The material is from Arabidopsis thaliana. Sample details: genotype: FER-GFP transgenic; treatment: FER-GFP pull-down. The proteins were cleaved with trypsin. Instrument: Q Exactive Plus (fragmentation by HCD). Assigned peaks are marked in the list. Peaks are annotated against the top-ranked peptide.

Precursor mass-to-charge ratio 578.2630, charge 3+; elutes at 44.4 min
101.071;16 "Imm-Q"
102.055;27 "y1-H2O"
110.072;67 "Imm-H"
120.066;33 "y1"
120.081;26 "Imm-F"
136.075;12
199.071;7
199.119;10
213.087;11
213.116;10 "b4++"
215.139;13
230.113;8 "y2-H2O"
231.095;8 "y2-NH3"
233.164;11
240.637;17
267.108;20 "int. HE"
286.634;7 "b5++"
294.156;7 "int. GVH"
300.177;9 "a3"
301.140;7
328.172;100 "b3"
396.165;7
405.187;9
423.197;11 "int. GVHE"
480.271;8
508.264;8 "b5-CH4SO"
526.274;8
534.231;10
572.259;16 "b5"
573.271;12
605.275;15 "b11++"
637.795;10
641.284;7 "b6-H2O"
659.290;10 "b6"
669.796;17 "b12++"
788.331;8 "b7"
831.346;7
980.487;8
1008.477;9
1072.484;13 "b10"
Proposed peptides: {"RGNPM(ox)SEQGVHEFQT": "99%"}
Mods: oxidation on M5; Theoretical neutral mass: 1731.7635 Da; Share of listed intensity explained: 72%; Backbone bonds with an ion: 9 of 14; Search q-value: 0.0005; Observed mass: 1731.767 Da; Order not fixed by the main ion series: R1-N3, Q8-V10, F13-Q14